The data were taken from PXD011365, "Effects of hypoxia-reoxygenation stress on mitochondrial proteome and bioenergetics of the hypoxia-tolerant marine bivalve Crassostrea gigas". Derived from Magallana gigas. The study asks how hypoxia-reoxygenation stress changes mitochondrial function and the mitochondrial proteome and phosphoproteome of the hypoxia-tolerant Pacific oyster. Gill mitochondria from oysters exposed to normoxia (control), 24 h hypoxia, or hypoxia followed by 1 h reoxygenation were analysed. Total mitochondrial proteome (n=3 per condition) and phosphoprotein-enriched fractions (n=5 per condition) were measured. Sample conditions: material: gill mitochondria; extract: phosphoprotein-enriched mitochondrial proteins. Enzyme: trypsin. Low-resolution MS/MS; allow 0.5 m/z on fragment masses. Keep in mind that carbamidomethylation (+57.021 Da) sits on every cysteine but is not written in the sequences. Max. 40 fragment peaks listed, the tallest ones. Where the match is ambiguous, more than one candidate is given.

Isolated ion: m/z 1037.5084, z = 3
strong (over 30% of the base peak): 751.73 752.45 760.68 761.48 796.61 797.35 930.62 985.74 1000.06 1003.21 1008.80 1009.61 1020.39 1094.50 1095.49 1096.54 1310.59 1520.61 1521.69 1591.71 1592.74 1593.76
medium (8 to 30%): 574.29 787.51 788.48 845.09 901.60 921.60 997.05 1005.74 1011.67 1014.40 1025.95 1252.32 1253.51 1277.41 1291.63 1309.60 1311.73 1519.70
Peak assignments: y9 1094.50, y11 1252.32, y12 1309.60, y14 1519.70, y18(2+) 1005.74, b15 1591.71, b15(2+) 796.61, b16(2+) 845.09, b17(2+) 901.60, b20(2+) 1008.80, y12-H2O 1291.63, y18-H2O(2+) 997.05, b20-H2O(2+) 1000.06, y14(2+) or b14(2+) 760.68, b15-H2O(2+) or y15-NH3(2+) 787.51, b14 or y28(2+) 1520.61, y11 M+1 1253.51
Call: AEQALTSGNLDKEYAPIGGTPEFCLETAK (strong, 90%)
Mods: only the fixed ones; Chemical formula: C135H212N34O48S; Calculated mass: 3109.4914 Da; Precursor error: +3.8 ppm; Explained intensity: 37%; Cleavages seen: 6 of 28; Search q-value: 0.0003; Measured neutral mass: 3109.503 Da; Order not fixed by the main ion series: A1-D11, K12-A15, G19-T20, P21-K29